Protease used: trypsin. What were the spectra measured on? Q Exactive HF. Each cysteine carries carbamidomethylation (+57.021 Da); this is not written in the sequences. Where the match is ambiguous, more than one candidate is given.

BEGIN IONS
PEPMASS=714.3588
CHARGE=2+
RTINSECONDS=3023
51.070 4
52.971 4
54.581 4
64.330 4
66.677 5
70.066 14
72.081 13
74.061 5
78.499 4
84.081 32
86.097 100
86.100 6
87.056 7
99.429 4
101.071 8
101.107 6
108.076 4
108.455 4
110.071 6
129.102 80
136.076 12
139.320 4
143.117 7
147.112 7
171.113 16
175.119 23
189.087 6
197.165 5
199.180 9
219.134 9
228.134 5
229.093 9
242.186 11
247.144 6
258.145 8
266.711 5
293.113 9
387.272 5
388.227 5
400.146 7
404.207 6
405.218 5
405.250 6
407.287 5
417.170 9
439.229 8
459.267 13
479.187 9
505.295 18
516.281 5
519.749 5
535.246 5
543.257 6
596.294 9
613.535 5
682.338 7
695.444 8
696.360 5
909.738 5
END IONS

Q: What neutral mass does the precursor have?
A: 1426.703 Da, the result of (m/z minus 1.00728) times 2.

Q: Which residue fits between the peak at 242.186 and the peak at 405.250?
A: The gap equals 163.064 and corresponds to tyrosine (Y), which has a residue mass of 163.063.

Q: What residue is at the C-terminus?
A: R = arginine.

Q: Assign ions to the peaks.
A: y1 +R at 175.12 | y3 +NV at 388.23 | y4 +A at 459.27 | b2 +KL at 242.19 | b3 +Y at 405.25 | b4-NH3 at 516.28 | a1 at 101.11 | immonium V at 72.08 | immonium K-NH3 at 84.08 | immonium L/I at 86.10 | immonium N at 87.06 | immonium Q at 101.07 | immonium Y at 136.08

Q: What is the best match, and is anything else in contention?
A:
  KLYQCFEANVR [99%]

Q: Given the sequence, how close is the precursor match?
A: We calculate m/z 714.3586, so the error is +0.2 ppm.